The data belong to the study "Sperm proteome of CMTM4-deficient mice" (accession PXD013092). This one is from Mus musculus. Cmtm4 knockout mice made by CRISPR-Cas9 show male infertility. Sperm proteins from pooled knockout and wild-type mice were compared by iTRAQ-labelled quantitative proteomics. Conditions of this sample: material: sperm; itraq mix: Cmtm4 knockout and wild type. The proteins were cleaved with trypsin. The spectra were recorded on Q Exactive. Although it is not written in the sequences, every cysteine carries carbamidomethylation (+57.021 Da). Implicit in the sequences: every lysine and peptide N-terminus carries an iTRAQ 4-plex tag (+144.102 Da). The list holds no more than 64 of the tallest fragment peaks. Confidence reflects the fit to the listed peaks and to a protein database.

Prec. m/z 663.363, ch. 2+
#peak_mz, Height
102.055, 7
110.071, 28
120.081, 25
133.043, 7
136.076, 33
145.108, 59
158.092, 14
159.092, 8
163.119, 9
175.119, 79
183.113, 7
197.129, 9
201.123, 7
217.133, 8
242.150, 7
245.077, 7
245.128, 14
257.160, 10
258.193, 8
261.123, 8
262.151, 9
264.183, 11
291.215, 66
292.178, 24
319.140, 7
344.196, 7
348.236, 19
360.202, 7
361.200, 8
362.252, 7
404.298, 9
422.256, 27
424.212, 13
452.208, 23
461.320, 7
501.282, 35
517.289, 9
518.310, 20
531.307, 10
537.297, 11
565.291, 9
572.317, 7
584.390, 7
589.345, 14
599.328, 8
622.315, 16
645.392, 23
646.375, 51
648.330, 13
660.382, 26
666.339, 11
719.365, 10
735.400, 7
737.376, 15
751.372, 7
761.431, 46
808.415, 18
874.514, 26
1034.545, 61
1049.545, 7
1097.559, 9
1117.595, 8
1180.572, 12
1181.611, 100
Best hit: FCLTAAPFVR
Confidence: secure
Mods: only the fixed ones | Elemental formula: C59[13C]3H96N15[15N]O14S | Share of listed intensity explained: 52% | Backbone bonds with an ion: 7 of 9 | Order not fixed by the main ion series: P7-V9
Assigned peaks: 120.081: imm F, 133.043: imm C(cam), 145.108: intact tag, 158.092: y1-NH3, 175.119: y1, 217.133: int(PF-CO), 245.128: int(PF), 257.160: y2-NH3, 264.183: a1, 292.178: b1, 344.196: int(PFV), 424.212: a2, 452.208: b2, 501.282: y4-NH3, 518.310: y4, 537.297: a3, 565.291: b3, 572.317: y5-NH3, 589.345: y5, 648.330: b4-H2O, 660.382: y6, 666.339: b4, 719.365: b5-H2O, 737.376: b5, 761.431: y7, 808.415: b6, 874.514: y8, 1034.545: y9